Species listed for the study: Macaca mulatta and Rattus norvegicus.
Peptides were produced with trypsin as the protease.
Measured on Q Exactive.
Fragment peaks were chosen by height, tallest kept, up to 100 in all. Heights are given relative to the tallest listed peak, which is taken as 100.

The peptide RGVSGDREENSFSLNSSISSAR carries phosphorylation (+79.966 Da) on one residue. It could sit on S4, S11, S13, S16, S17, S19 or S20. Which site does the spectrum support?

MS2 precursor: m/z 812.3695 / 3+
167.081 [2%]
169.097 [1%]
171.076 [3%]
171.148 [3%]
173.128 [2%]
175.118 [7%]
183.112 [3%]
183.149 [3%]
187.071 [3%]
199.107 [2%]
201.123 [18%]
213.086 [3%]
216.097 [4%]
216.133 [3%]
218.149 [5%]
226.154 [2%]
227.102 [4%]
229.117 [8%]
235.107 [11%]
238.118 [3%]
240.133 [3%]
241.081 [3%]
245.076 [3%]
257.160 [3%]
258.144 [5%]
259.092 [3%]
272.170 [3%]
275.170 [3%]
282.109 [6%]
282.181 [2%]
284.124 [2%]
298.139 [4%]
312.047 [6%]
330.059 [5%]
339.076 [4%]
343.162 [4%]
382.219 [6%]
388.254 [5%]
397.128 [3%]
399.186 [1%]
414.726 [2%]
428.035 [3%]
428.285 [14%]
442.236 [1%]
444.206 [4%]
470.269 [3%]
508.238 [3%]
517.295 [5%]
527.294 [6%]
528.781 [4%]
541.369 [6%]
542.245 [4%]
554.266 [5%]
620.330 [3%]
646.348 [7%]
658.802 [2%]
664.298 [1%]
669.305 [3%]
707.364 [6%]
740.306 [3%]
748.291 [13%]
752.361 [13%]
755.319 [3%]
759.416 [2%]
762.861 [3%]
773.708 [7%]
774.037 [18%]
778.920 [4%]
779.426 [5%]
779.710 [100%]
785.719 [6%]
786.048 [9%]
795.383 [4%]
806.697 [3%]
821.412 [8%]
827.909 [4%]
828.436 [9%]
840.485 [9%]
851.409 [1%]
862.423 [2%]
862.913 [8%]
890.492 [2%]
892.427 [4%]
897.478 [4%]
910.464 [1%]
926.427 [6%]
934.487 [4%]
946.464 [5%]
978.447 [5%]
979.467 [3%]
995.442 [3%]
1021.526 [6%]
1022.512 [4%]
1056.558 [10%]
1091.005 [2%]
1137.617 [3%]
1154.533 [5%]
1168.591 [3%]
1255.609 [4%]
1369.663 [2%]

The site turns out to be S4: RGVS[+79.9663]GDREENSFSLNSSISSAR. Judged by y(16)++ at 892.427, y(18)++ at 978.447 and y(12) at 1255.609, the fit is to S4 and not to S11. The evidence from y(16)++ at 892.427, y(18)++ at 978.447 and y(10) at 1021.526 fits S4 and not S13. The evidence from y(7) at 707.364, y(8) at 821.412 and y(10) at 1021.526 fits S4 and not S16.

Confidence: 99%
Peaks accounted for: y(1) at 175.12; y(5)-H2O++ at 258.14; b(4)-H3PO4 at 382.22; b(6)-H3PO4 at 554.27; y(6) at 620.33; b(12)-H3PO4++ at 658.80; y(7) at 707.36; prec-H3PO4+++ at 779.71; prec-NH3+++ at 806.70; y(8) at 821.41; y(16)++ at 892.43; y(9) at 934.49; y(18)++ at 978.45; y(10) at 1021.53; y(21)-H3PO4++ at 1091.01; y(11) at 1168.59; y(12) at 1255.61; y(13) at 1369.66